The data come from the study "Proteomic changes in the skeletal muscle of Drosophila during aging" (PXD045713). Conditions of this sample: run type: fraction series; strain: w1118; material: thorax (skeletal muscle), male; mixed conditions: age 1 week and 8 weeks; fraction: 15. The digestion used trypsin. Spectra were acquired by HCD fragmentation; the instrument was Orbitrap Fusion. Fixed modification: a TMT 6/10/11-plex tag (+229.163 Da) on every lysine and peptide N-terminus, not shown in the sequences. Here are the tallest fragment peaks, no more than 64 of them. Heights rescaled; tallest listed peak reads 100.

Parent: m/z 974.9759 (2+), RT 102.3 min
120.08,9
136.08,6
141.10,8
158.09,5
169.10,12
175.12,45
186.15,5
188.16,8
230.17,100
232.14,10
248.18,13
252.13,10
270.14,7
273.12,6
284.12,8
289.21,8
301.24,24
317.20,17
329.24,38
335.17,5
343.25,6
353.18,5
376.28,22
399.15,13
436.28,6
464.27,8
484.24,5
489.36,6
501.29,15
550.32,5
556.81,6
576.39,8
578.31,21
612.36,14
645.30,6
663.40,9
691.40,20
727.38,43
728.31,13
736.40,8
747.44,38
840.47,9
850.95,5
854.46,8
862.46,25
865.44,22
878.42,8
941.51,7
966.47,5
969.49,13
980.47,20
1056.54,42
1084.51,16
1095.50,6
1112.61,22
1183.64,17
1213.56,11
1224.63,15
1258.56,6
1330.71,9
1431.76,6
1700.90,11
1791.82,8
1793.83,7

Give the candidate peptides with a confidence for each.
SFNLYDDELSFVDR
Chance of being right: 0.99

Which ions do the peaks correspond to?
175.12  y_1+
736.40  y_6+
865.44  y_7+
980.47  y_8+
1095.50  y_9+
1258.56  y_10+
317.20  b_1+
464.27  b_2+
578.31  b_3+
691.40  b_4+
854.46  b_5+
969.49  b_6+
1084.51  b_7+
1213.56  b_8+
158.09  y_1-NH3+
273.12  y_2-NH3+
289.21  a_1+
436.28  a_2+
550.32  a_3+
663.40  a_4+
966.47  parent-NH3++
120.08  imm. F
136.08  imm. Y
230.17  intact tag

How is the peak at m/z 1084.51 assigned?
Assignment for m/z 1084.51: b_7+, i.e. the first 7 residues (SFNLYDD), charge 1+.

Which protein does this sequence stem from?
Protein farnesyltransferase/geranylgeranyltransferase type-1 subunit alpha (Fnta, Q9VR31), residues 165 to 178.

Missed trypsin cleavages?
No missed sites.

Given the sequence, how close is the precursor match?
We calculate m/z 974.9781, so the error is -2.3 ppm.